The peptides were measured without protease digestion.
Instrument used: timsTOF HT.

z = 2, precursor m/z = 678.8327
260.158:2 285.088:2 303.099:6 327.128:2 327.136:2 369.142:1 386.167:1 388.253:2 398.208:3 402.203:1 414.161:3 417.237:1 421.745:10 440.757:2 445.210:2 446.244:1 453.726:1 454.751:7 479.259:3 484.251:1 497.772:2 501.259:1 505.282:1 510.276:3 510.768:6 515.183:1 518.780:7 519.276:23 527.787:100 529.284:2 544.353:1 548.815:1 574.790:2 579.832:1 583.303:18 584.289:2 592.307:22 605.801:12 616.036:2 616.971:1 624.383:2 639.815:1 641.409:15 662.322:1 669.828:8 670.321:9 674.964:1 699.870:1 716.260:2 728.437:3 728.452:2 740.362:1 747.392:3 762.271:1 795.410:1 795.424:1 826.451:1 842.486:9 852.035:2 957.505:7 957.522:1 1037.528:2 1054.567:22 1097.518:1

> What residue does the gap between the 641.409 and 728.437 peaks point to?
Gap: 87.028 | Match: serine (S) | Residue mass: 87.032

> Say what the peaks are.
260.158 y2; 285.088 b2-H2O; 303.099 b2; 327.128 internal PDN; 388.253 y3; 414.161 internal PDNS; 421.745 y7++; 479.259 y8++; 515.183 b4; 518.780 y9-H2O++; 519.276 y9-NH3++; 527.787 y9++; 544.353 y4; 583.303 y10-H2O++; 592.307 y10++; 605.801 b10++; 624.383 y5-NH3; 641.409 y5; 669.828 parent-H2O++; 670.321 parent-NH3++; 716.260 b6; 728.437 y6; 842.486 y7; 957.505 y8; 1037.528 y9-NH3; 1054.567 y9; 1097.518 b9

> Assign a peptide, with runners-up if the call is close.
- [+42.0106]-MEPDNSPRKIQ | 0.99

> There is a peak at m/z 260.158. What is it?
m/z 260.158, ion y2, the last 2 residues (IQ), charge 1+.

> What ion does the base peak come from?
Ion y9++ is the peak at m/z 527.787: the last 9 residues (PDNSPRKIQ), charge 2+.

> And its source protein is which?
Protein phosphatase 1 regulatory subunit 1A (Ppp1r1a, Q9ERT9), residues 1 to 11.

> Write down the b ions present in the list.
b2, b4, b6, b9 and b10.